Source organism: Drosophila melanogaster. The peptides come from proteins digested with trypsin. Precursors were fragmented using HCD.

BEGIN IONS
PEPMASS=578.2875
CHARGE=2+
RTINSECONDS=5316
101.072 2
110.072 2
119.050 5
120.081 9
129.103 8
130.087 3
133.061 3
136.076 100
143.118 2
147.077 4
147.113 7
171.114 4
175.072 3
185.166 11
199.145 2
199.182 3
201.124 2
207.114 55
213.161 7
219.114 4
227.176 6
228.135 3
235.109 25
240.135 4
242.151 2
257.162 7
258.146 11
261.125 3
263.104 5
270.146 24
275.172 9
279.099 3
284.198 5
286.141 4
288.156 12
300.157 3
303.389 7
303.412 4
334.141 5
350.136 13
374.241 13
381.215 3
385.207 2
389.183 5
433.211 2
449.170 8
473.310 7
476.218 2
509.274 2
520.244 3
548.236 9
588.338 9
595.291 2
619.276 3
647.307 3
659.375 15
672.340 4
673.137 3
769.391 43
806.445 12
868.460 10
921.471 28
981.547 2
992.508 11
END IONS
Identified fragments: y1 147.113, y2 275.172, y3 374.241, y4 473.310, y5 588.338, y6 659.375, y7 806.445, y8 921.471, y9 992.508, b2 235.109, b3 350.136, y1-H2O 129.103, y1-NH3 130.087, y2-H2O 257.162, y2-NH3 258.146, a2 207.114, internal VV 199.145, internal FA 219.114, internal VQ 228.135, internal DF 263.104, internal ADV 286.141, internal ADF 334.141, internal ADVV 385.207, internal FADV 433.211, internal DFAD 449.170, immonium Q 101.072, immonium F 120.081, immonium Y 136.076
Hits: {"YADFADVVQK": "99%"}
Mods: none; Formula: C53H78N12O17; Error: -0.3 ppm; Explained intensity: 64%; Bond coverage: 9 of 9; Residues whose order the peaks leave open: none